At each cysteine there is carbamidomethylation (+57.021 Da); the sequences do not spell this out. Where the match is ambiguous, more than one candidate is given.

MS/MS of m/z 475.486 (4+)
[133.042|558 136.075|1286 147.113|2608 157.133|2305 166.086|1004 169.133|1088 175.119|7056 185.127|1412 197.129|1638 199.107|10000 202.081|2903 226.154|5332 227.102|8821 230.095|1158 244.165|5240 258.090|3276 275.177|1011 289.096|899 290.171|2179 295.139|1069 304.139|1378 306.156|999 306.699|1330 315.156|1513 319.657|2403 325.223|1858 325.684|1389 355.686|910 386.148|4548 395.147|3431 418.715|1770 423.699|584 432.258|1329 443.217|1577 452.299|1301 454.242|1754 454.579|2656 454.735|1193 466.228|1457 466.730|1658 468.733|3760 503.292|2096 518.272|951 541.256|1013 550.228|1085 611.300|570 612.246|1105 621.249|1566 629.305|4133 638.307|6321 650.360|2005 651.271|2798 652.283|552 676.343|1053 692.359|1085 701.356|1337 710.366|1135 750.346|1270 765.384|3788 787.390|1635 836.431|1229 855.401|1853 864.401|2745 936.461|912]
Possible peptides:
1. VPEPCQPKVPEPCHPK	tentative
2. VPEPCHPKVPEPCQPK	tentative
The fragments do not clearly separate these candidates.
Assignments, taking the likeliest candidate: 638.307: y5 | 226.154: y2-H2O | 244.165: y2 | 386.148: int PCQ | 468.733: b8 2+ | 395.147: int PCH | 864.401: y7 | 147.113: y1 | 319.657: y5 2+ | 325.223: int PKV | 197.129: b2 | 787.390: y13 2+ | 621.249: int PEPCH | 710.366: int PCQPKV | 612.246: int PEPCQ | 169.133: a2 | 541.256: y4 | 518.272: b9 2+ | 936.461: b8 | 423.699: y7-H2O 2+ | 611.300: int PCQPK | 133.042: C(cam) immonium

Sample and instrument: This one is from Homo sapiens. Experimental condition: material: lung tissue; clinical group: lung squamous cell carcinoma tumor; method: label-free LC-MS/MS, Q Exactive, basic reversed-phase fractionation; fraction: bRPLC fraction 07. Digested with trypsin. Fragmentation by HCD.